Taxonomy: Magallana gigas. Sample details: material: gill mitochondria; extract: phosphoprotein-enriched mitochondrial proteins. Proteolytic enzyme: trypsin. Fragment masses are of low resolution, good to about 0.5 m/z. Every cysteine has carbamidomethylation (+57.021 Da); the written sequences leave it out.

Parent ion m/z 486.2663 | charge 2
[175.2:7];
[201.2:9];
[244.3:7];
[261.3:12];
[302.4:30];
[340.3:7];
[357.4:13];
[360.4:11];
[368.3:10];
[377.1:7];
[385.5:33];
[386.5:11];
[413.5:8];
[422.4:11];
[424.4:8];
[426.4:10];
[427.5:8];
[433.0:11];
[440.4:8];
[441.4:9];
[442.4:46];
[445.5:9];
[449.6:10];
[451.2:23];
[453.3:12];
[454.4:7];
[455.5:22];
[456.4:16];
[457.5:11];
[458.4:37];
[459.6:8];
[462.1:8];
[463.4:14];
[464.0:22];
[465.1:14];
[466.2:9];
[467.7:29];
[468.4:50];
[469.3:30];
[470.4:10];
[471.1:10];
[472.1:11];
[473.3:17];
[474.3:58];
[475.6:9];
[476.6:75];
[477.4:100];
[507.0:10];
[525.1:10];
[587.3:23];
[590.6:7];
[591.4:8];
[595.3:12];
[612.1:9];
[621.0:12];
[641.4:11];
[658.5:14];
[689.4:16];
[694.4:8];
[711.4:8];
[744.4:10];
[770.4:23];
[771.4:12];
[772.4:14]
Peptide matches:
1. AGANANIVNK (very high, 99%)
Formula: C40H70N14O14
Theoretical neutral mass: 970.5196 Da
Precursor error: -1.6 ppm
Matched intensity: 23%
Backbone bonds with an ion: 7 of 9
Observed mass: 970.518 Da
Labelled peaks: {"parent-H2O 2+": 477.4, "y5": 587.3, "y4": 473.3, "y7": 772.4, "y6": 658.5, "y2": 261.3, "b7-NH3": 595.3, "y3": 360.4, "y8 2+": 422.4, "b5-NH3": 368.3, "b8-NH3": 694.4, "b8": 711.4, "y2-NH3": 244.3}